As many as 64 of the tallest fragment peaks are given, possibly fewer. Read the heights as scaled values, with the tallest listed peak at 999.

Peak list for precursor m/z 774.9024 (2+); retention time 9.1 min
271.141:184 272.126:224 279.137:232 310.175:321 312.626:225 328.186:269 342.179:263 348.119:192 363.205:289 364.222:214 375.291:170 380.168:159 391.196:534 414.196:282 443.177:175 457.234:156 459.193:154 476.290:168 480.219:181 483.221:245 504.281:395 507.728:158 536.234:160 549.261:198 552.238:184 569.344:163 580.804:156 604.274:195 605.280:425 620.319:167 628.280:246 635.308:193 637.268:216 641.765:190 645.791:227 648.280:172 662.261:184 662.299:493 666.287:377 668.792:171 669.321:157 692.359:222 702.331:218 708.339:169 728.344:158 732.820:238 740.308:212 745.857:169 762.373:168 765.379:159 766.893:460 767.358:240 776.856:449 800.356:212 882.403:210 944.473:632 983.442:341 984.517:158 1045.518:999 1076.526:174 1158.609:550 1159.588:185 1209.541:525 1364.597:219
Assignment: GIGYITSGDYLVYK
Chance of being right: 0.90
Elemental formula: C73H109N15O22
Monoisotopic mass: 1547.7872 Da
Intensity explained: 25%
Backbone bonds with an ion: 5 of 13
Protein match: Endo-1,4-beta-xylanase Z (xynZ, P10478)
Species: Acetivibrio thermocellus
Precursor neutral mass: 1547.790 Da
Order not fixed by the main ion series: G1-Y4, G8-V12, Y13-K14
What each peak is:
271.141 184 unknown
272.126 224 unknown
279.137 232 unknown
310.175 321 y2
312.626 225 unknown
328.186 269 unknown
342.179 263 unknown
348.119 192 unknown
363.205 289 a4
364.222 214 unknown
375.291 170 unknown
380.168 159 unknown
391.196 534 b4
414.196 282 unknown
443.177 175 unknown
457.234 156 unknown
459.193 154 unknown
476.290 168 a5
480.219 181 unknown
483.221 245 unknown
504.281 395 b5
507.728 158 unknown
536.234 160 unknown
549.261 198 unknown
552.238 184 unknown
569.344 163 unknown
580.804 156 unknown
604.274 195 unknown
605.280 425 unknown
620.319 167 unknown
628.280 246 unknown
635.308 193 unknown
637.268 216 unknown
641.765 190 unknown
645.791 227 unknown
648.280 172 unknown
662.261 184 unknown
662.299 493 unknown
666.287 377 unknown
668.792 171 unknown
669.321 157 unknown
692.359 222 b7
702.331 218 unknown
708.339 169 unknown
728.344 158 unknown
732.820 238 unknown
740.308 212 unknown
745.857 169 unknown
762.373 168 unknown
765.379 159 unknown
766.893 460 unknown
767.358 240 unknown
776.856 449 unknown
800.356 212 unknown
882.403 210 unknown
944.473 632 y8
983.442 341 unknown
984.517 158 unknown
1045.518 999 y9
1076.526 174 unknown
1158.609 550 y10
1159.588 185 unknown
1209.541 525 unknown
1364.597 219 unknown

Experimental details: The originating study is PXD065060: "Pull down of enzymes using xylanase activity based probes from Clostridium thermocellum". Sample from Acetivibrio thermocellus DSM 2360. The sample: strain: DSM 2360; material: secretome; medium: MTC medium with cellobiose. Enzymatic digestion was performed using trypsin. For these measurements the instrument was timsTOF HT.